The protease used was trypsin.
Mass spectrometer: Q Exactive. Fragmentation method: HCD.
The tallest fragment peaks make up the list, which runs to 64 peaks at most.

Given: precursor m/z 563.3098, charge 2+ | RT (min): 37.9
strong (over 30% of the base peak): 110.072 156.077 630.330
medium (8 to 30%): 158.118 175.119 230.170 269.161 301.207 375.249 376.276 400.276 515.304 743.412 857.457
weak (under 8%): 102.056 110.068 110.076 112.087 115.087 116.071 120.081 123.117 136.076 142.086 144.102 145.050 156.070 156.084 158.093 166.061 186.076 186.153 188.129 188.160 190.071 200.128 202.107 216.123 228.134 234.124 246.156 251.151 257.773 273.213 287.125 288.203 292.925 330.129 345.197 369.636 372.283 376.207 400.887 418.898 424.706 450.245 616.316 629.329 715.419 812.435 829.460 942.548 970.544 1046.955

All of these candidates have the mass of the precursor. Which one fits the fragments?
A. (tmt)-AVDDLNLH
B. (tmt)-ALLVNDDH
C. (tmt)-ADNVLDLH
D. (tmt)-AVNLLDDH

Answer: A

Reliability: very high, 98%
Peak annotations: imm(H) (110.072), y1 (156.077), LN internal (228.134), intact tag (230.170), y2-18 (251.151), y2 (269.161), a1 (273.213), b1 (301.207), VDD internal (330.129), a2 (372.283), b2 (400.276), b3 (515.304), b4 (630.330), a5 (715.419), b5 (743.412), a6 (829.460), b6 (857.457), a7 (942.548), b7 (970.544)